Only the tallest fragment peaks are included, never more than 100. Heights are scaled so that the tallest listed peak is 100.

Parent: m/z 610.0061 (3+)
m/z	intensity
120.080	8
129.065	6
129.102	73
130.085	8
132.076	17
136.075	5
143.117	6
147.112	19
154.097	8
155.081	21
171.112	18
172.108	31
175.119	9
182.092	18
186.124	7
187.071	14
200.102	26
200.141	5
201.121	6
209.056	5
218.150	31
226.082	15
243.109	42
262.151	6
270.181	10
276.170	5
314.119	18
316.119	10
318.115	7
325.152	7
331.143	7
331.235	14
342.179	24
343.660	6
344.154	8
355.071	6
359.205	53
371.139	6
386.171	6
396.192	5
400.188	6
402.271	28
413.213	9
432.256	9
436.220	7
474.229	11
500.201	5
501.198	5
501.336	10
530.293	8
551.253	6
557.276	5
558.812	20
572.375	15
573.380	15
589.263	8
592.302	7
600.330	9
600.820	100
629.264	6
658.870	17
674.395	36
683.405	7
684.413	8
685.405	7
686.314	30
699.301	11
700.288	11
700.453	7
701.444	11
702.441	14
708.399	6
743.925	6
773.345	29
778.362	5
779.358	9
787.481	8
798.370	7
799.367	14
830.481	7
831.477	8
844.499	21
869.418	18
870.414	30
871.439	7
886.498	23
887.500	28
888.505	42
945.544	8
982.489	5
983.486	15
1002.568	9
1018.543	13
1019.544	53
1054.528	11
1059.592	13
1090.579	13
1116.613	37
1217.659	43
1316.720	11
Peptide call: NQVAVVTGGGTGIGK(cam)AVSR
P(correct): 75%
Measured neutral mass: 1826.996 Da
Ions assigned:
172.108  y_3-H2O++
175.119  y_1
226.082  b_2-NH3
243.109  b_2
262.151  y_2
270.181  internal-VAV
325.152  b_3-NH3
342.179  b_3
396.192  b_4-NH3
413.213  b_4
432.256  y_4
530.293  y_11++
558.812  y_12++
600.330  y_13-H2O++
600.820  y_13-NH3++
658.870  y_14++
674.395  y_6
708.399  y_15++
743.925  y_16++
787.481  y_7
844.499  y_8
945.544  y_9
1002.568  y_10
1059.592  y_11
1116.613  y_12
1217.659  y_13
1316.720  y_14

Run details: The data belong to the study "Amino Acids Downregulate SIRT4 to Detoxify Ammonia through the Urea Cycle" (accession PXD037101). The sample derives from Mus musculus. The study asks how amino acids regulate ammonia removal and shows that SIRT4 removes lysine carbamylation from ornithine transcarbamylase (OTC K307) to inactivate it. These two runs are carbamyl-lysine-enriched peptide analyses of mouse liver, used to screen for carbamylated proteins. The protease here was trypsin. Acquisition details: instrument Orbitrap Fusion Lumos, fragmentation HCD.